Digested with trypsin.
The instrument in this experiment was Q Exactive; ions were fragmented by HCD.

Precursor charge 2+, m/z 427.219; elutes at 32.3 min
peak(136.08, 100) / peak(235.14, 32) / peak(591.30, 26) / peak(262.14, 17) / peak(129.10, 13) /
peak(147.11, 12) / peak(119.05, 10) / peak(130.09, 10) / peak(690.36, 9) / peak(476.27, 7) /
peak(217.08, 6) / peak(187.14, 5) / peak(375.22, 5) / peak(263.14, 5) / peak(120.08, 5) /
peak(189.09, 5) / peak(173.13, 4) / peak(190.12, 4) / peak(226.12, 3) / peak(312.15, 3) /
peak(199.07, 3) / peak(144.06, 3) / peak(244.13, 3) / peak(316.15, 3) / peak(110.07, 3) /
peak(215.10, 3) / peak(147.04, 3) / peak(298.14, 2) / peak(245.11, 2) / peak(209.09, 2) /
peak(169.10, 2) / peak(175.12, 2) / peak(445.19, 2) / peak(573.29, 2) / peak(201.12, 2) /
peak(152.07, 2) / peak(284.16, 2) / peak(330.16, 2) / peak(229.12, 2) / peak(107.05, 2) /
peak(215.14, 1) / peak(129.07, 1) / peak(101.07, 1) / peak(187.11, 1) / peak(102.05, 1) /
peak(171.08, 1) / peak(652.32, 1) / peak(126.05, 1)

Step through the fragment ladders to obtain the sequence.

In neutral form, the 2+ precursor at m/z 427.219 has a mass of 852.423 Da.

y ions: C-terminus first, starting mass water plus a proton (19.018):
y1 147.11: +128.09 = K
y2 262.14: +115.03 = D
y3 375.22: +113.08 = L/I
y4 476.27: +101.05 = T
y5 591.30: +115.03 = D
y6 690.36: +99.06 = V
Difference between MH+ and the last y ion: 163.07 = Y

The matched peptide is YVDTLDK, calculated mass 852.423 Da. The masses do not tell L from I, so that choice is not read from the ladders.

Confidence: 0.99
Peak annotations: y1-H2O at 129.10; y1-NH3 at 130.09; imm. Y at 136.08; y1 at 147.11; internal VD-CO at 187.11; internal TL-CO at 187.14; internal DT-CO at 189.09; internal DT-H2O at 199.07; internal LD-CO at 201.12; internal VD at 215.10; internal TL at 215.14; internal DT at 217.08; internal LD at 229.12; a2 at 235.14; y2-H2O at 244.13; y2-NH3 at 245.11; y2 at 262.14; b2 at 263.14; internal VDT-H2O at 298.14; internal DTL-H2O at 312.15; internal VDT at 316.15; internal DTL at 330.16; y3 at 375.22; internal DTLD at 445.19; y4 at 476.27; y5-H2O at 573.29; y5 at 591.30; y6 at 690.36